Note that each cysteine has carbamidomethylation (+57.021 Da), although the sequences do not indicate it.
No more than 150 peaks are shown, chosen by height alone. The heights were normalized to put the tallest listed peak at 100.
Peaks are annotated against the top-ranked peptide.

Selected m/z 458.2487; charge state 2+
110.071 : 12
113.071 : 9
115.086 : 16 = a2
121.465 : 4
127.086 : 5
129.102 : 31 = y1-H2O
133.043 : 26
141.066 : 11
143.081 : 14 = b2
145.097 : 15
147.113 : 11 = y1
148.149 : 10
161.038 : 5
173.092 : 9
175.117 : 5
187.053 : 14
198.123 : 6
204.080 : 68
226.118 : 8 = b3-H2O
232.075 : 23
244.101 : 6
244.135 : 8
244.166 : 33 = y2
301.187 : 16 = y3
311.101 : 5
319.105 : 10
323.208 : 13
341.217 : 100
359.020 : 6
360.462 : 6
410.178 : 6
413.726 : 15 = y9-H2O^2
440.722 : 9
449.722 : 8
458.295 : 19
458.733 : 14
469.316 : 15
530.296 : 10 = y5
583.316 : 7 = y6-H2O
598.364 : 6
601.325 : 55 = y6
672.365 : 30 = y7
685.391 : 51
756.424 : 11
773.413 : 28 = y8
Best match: AATAATQGPK
Assignment confidence: 99%
Error: +0.8 ppm; Explained intensity: 35%; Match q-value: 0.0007; Measured neutral mass: 914.483 Da; Stretches of unproven order: T6-Q7

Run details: The peptides come from proteins digested with trypsin. The measurements were made on Orbitrap Fusion Lumos.